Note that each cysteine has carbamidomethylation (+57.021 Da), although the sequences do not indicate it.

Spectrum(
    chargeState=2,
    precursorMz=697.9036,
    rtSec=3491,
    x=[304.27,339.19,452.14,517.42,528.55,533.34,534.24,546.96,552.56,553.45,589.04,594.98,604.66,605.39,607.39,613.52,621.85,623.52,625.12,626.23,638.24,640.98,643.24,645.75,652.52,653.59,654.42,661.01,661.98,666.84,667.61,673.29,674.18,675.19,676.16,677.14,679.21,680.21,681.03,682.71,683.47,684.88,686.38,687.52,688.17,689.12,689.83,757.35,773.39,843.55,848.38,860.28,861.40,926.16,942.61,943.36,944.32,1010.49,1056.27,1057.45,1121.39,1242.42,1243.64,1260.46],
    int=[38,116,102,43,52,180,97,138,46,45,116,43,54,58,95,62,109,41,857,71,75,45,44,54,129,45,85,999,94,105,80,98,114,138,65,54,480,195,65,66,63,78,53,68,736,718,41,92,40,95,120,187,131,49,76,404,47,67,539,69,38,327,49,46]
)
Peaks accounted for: 339.19 is y2 | 452.14 is y3 | 638.24 is y5 | 848.38 is y7 | 1010.49 is y8 | 605.39 is y10 2+ | 640.98 is y11 2+ | 546.96 is b5 | 757.35 is b7 | 943.36 is b9 | 1056.27 is b10 | 1242.42 is b11 | 621.85 is b11 2+ | 944.32 is b9 M+1 | 1057.45 is b10 M+1
Candidates:
  NAAQR[Label:13C(6)]PLGELWK[Label:13C(6)] [99%]
Molecular formula: C50[13C]12H99N19O17; Theoretical neutral mass: 1393.7869 Da; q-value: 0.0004; Protein's organism: Mus musculus; Precursor neutral mass: 1393.793 Da; Order not fixed by the main ion series: A3-Q4, P6-L7, G8-E9

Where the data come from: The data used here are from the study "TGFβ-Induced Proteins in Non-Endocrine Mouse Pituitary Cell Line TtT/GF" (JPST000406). Species of origin: Mus musculus. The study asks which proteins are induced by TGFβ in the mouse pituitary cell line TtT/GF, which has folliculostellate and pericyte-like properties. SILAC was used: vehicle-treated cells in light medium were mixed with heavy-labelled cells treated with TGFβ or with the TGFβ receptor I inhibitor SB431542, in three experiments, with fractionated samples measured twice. TtT/GF cells SILAC-labelled (light Arg/Lys vs 13C6 Arg/Lys); vehicle (light) mixed with TGFβ or SB431542 (heavy) samples; proteins fractionated into about 24 fractions; LC-MS/MS on LTQ Orbitrap. The sample was digested using trypsin. The instrument was LTQ Orbitrap. Fragment masses are of low resolution, good to about 0.5 m/z.